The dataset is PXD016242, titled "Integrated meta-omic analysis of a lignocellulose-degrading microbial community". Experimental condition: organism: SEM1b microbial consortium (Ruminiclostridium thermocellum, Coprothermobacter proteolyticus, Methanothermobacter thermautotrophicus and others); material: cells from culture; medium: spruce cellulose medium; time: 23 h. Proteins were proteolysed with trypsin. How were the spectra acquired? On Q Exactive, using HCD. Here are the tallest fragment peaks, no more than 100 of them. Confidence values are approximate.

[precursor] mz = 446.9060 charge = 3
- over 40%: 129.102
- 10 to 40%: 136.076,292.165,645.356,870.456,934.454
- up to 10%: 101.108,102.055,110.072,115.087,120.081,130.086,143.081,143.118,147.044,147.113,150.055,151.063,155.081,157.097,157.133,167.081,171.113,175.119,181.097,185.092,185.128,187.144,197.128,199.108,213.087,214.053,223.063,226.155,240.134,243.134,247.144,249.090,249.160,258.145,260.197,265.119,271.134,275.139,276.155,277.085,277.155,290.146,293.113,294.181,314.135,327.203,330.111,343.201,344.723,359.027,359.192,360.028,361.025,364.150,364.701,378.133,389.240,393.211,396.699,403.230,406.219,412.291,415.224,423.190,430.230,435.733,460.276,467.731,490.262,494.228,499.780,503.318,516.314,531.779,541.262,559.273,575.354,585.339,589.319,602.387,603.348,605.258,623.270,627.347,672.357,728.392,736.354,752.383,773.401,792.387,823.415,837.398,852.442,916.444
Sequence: IYKPTIEAM[Oxidation]EK
Probability correct: 99%
Modified residues: oxidation on M9
Formula: C60H99N13O19S
Calculated monoisotopic mass: 1337.6901 Da
Matched intensity: 57%
Bond coverage: 9 of 10
Protein match: Phosphoribosylamine--glycine ligase (purD, A3DEU8)
Location: 249-259
Protein's organism: Acetivibrio thermocellus
Observed mass: 1337.696 Da
Annotated peaks:
- 101.108: imm K
- 102.055: imm E
- 129.102: y1-H2O
- 130.086: y1-NH3
- 136.076: imm Y
- 147.113: y1
- 249.160: a2
- 258.145: y2-H2O
- 276.155: y2
- 277.155: b2
- 327.203: internal-KPT
- 359.192: y3-CH4SO
- 423.190: y3
- 430.230: y4-CH4SO
- 435.733: y8-CH4SO^2
- 467.731: y8^2
- 490.262: internal-YKPT
- 494.228: y4
- 499.780: y9-CH4SO^2
- 531.779: y9^2
- 559.273: y5-CH4SO
- 575.354: a5
- 585.339: b5-H2O
- 603.348: b5
- 605.258: y5-H2O
- 623.270: y5
- 672.357: y6-CH4SO
- 736.354: y6
- 773.401: y7-CH4SO
- 837.398: y7
- 870.456: y8-CH4SO
- 916.444: y8-H2O
- 934.454: y8